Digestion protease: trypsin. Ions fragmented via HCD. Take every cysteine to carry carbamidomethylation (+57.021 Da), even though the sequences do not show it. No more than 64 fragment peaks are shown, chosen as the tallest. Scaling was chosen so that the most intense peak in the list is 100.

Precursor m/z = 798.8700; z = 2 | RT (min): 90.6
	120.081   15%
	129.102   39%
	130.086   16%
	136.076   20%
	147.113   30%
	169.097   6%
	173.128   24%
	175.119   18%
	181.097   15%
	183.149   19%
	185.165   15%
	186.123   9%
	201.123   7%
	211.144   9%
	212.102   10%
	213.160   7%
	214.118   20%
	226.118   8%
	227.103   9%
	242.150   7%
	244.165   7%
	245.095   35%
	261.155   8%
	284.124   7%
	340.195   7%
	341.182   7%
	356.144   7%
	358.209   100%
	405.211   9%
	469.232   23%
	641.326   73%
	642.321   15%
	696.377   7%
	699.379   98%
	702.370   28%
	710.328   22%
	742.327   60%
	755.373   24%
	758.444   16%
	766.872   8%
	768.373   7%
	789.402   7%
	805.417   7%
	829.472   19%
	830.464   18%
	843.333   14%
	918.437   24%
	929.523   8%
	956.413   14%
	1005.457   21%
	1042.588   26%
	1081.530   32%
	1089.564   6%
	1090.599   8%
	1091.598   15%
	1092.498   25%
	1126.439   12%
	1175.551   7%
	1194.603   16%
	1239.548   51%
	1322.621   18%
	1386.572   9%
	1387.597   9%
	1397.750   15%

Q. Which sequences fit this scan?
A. IPM[Oxidation]FSSYNPGEPNK, near certain

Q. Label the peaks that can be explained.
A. 147.113: y1; 261.155: y2; 358.209: y3; 641.326: y6; 755.373: y7; 918.437: y8; 1005.457: y9; 1092.498: y10; 1386.572: y12; 742.327: y13++; 211.144: b2; 956.413: b8; 1239.548: b11; 129.102: y1-H2O; 130.086: y1-NH3; 340.195: y3-H2O; 341.182: y3-NH3; 469.232: y4-H2O; 710.328: y13-CH4SO++; 183.149: a2; 766.872: precursor-CH4SO++; 212.102: NP internal; 227.103: EP internal; 245.095: PM[Oxidation] internal; 284.124: PGE internal; 120.081: Imm-F; 136.076: Imm-Y

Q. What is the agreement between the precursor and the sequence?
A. Theoretical m/z = 798.8718, thus error = -2.2 ppm.